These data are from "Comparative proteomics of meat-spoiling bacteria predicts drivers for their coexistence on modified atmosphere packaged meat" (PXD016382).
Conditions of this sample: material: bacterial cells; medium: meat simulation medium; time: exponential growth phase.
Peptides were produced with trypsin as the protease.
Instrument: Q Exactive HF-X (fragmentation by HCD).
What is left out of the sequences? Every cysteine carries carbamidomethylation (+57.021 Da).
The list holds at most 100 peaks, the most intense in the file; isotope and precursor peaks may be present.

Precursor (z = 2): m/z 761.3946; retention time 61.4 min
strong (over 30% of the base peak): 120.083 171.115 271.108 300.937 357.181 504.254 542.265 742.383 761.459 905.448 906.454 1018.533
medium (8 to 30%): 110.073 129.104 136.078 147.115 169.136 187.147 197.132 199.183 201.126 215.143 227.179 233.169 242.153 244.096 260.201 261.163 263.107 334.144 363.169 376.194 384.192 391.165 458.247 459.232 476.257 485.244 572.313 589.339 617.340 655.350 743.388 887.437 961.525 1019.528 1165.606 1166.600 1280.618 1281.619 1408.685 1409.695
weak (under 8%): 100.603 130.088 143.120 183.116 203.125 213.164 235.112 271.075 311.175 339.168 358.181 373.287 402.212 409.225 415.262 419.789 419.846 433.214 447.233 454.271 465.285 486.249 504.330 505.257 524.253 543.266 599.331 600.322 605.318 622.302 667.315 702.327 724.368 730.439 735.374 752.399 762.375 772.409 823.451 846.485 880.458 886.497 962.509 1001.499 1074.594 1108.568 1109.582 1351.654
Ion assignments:
y2: 271.108
y3: 384.192
y4: 485.244
y5: 542.265
y6: 655.350
y7: 742.383
y8: 905.448
y9: 1018.533
y10: 1165.606
y13: 1408.685
b2: 171.115
b3: 242.153
b4: 357.181
b5: 504.254
b6: 617.340
y5-18: 524.253
y7-18: 724.368
y8-18: 887.437
b4-18: 339.168
b6-18: 599.331
b9-18: 962.509
a2: 143.120
a5: 476.257
a6: 589.339
int. SL-18: 183.116
int. TL-28: 187.147
int. TL-18: 197.132
int. SL: 201.126
int. TL: 215.143
int. FL-28: 233.169
int. DF-28: 235.112
int. GAD: 244.096
int. FL: 261.163
int. DF: 263.107
int. ADF: 334.144
int. DFL: 376.194
int. GADF: 391.165
int. GTLH: 409.225
int. ADFL: 447.233
imm. H: 110.073
imm. F: 120.083
imm. Y: 136.078
b4 M+1: 358.181
y4 M+1: 486.249
b5 M+1: 505.257
y5 M+1: 543.266
y7 M+1: 743.388
y8 M+1: 906.454
y9 M+1: 1019.528
y10 M+1: 1166.600
y13 M+1: 1409.695
Proposed peptide: IGADFLYSLGTLHD (0.99)
PTMs: none; Molecular formula: C70H104N16O22; Monoisotopic mass: 1520.7511 Da; Mass error: +15.5 ppm; Share of listed intensity explained: 69%; Bonds covered: 12 of 13; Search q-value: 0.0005; Organism: Brochothrix thermosphacta; Neutral mass: 1520.775 Da